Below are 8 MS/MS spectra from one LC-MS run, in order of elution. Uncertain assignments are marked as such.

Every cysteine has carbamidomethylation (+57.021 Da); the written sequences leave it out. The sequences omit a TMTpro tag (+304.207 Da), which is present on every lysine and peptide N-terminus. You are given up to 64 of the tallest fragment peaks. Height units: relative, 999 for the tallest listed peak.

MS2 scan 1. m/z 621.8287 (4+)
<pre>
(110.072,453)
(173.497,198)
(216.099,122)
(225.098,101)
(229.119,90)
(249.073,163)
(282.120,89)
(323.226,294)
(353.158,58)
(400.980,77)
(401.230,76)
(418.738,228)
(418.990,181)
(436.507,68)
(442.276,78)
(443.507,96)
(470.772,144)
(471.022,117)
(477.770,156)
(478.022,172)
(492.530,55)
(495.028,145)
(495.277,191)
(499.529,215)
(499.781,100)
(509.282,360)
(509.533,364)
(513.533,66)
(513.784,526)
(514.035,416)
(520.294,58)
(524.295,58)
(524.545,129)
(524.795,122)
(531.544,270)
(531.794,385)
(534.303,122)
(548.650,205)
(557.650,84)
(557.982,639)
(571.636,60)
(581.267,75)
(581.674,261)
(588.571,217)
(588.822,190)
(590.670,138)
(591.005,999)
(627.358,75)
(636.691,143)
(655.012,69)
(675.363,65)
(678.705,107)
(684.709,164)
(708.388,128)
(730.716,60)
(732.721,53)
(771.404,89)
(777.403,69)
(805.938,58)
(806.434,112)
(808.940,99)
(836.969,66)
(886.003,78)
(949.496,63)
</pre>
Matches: no confident match

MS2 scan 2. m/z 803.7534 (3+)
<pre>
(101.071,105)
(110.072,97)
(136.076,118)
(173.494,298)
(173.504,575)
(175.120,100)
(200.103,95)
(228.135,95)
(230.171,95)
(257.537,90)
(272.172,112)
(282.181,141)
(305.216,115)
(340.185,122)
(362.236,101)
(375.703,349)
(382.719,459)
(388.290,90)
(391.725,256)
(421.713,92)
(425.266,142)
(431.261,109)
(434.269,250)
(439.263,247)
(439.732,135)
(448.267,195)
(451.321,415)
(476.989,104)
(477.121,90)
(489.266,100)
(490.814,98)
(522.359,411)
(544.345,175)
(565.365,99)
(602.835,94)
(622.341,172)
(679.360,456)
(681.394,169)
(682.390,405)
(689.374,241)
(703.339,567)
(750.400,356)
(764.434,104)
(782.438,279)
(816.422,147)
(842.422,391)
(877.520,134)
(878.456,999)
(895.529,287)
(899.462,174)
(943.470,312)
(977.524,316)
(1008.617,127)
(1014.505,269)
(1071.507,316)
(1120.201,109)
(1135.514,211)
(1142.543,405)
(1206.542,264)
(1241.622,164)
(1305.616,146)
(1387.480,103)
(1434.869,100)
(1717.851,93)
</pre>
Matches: no reliable match

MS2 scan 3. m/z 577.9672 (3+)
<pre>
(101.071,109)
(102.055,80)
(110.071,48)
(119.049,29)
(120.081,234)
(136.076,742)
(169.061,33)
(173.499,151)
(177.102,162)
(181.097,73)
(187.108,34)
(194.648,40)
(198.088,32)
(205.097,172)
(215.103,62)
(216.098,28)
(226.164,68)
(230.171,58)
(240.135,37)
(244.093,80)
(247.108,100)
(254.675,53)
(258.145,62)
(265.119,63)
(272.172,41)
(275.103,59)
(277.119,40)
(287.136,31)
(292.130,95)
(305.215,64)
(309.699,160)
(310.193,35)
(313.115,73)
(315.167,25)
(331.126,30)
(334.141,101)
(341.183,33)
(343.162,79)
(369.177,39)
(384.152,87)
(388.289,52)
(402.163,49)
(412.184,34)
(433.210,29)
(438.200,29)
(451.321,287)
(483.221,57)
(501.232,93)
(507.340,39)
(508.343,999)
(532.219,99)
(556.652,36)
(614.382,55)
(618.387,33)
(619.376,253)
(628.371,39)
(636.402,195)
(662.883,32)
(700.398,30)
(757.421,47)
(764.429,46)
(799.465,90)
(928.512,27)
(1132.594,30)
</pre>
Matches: no reliable match

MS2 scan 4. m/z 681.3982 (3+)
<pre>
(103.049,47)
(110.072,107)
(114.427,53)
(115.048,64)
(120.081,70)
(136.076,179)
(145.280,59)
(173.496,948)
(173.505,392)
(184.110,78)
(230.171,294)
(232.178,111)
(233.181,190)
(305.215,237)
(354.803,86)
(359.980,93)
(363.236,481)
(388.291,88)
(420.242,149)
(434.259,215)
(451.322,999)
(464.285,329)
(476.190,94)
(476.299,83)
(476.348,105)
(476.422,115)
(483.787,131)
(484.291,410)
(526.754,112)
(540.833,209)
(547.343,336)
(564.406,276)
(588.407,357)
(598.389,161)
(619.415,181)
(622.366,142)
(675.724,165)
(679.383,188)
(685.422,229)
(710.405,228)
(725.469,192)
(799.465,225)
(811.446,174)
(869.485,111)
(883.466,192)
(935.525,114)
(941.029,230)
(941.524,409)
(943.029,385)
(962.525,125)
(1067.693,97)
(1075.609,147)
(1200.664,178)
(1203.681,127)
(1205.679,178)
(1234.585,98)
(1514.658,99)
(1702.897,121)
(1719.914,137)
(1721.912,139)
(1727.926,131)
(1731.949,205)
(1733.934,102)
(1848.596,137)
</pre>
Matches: not identified

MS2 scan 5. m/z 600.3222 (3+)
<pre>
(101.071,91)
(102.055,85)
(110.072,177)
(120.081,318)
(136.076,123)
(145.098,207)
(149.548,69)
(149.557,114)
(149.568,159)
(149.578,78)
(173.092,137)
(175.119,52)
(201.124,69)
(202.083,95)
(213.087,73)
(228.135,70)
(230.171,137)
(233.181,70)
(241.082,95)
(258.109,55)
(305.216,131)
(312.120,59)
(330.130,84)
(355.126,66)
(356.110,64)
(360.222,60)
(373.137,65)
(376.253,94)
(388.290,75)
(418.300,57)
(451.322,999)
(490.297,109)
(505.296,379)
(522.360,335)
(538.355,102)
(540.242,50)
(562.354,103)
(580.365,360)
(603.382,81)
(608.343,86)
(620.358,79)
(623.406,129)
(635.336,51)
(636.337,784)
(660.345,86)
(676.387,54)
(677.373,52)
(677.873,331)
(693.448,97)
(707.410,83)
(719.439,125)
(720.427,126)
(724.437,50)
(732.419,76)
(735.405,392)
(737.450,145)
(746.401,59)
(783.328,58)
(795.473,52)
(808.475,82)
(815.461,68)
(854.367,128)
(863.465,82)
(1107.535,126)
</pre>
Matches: none found
Seems to contain ions of: AGGIETIANEYSDR [z=3] - 175.119 y1; 490.297 b3; 540.242 y4; 603.382 b4; 732.419 b5; 783.328 y6; 854.367 y7

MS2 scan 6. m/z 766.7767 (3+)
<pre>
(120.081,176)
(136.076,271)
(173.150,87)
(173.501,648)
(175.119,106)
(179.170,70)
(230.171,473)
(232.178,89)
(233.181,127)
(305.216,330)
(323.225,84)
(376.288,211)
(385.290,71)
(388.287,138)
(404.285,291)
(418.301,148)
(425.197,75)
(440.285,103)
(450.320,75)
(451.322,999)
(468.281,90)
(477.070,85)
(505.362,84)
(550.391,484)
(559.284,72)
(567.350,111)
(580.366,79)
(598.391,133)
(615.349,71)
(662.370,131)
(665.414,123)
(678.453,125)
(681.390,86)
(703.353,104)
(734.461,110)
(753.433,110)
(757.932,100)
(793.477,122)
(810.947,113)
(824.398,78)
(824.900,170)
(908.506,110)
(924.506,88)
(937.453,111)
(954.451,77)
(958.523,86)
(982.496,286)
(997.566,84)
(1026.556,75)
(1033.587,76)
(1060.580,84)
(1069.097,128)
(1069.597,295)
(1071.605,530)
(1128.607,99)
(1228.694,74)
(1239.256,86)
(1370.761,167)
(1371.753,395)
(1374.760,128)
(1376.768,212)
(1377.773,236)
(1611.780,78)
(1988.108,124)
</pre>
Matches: none found

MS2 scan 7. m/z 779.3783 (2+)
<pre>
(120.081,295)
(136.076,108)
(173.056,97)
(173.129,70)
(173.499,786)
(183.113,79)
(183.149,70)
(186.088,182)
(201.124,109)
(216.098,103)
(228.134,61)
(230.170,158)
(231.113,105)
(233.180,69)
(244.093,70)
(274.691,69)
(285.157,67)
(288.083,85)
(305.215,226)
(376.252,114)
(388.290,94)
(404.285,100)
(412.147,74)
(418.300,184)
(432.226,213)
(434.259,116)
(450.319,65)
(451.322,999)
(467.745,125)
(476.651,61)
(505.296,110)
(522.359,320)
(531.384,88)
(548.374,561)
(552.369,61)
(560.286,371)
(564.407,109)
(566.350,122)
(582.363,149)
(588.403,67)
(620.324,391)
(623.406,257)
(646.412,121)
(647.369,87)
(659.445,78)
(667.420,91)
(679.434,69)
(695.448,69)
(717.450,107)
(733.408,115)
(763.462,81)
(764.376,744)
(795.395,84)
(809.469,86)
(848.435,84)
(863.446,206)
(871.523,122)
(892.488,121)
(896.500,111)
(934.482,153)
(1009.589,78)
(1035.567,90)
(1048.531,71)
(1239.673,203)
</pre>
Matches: none found

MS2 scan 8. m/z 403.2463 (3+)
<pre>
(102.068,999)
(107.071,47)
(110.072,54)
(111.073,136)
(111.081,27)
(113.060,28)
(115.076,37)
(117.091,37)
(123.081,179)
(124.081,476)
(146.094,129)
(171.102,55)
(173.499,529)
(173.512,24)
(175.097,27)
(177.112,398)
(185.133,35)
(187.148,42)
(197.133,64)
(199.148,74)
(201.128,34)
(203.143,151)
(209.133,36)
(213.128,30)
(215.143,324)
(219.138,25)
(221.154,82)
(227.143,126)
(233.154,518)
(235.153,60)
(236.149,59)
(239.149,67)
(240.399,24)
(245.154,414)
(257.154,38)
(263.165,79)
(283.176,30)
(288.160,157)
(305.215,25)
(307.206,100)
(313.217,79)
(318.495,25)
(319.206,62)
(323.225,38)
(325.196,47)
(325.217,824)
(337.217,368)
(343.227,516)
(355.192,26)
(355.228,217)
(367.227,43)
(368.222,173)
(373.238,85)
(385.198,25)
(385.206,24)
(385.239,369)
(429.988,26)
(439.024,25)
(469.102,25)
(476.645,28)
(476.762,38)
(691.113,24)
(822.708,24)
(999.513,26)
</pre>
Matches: unidentified

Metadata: Organism(s): Mus musculus. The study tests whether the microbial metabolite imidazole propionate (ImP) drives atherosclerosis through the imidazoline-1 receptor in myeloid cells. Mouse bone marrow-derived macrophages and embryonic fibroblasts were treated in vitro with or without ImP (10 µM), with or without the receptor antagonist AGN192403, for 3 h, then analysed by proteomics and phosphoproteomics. Protein digestion was performed with trypsin. How were the spectra acquired? On Orbitrap Fusion, using HCD.